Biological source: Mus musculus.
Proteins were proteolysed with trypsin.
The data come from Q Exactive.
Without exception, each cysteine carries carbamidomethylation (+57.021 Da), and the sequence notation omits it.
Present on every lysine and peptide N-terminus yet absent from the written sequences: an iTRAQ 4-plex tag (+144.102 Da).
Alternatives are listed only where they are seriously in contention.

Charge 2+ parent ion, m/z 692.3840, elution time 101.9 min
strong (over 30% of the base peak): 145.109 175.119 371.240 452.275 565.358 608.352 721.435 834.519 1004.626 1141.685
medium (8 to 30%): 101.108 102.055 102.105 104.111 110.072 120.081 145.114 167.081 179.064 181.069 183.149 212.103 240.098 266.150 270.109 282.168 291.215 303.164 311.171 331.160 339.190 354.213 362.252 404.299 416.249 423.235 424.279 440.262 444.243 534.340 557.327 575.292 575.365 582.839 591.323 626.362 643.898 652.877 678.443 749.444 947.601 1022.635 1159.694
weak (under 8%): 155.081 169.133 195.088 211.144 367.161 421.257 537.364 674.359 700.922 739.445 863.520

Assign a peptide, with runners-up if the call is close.
HGLLLPAS[+79.9663]PVR (0.99)

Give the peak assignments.
175.119,y1
371.240,y3
282.168,b1
339.190,b2
452.275,b3
565.358,b4
678.443,b5
354.213,y3-NH3
440.262,y4-H3PO4
608.352,y6-H3PO4
721.435,y7-H3PO4
834.519,y8-H3PO4
947.601,y9-H3PO4
1004.626,y10-H3PO4
424.279,a3
537.364,a4
183.149,LP-CO internal
211.144,LP internal
110.072,imm(H)
145.109,cleaved tag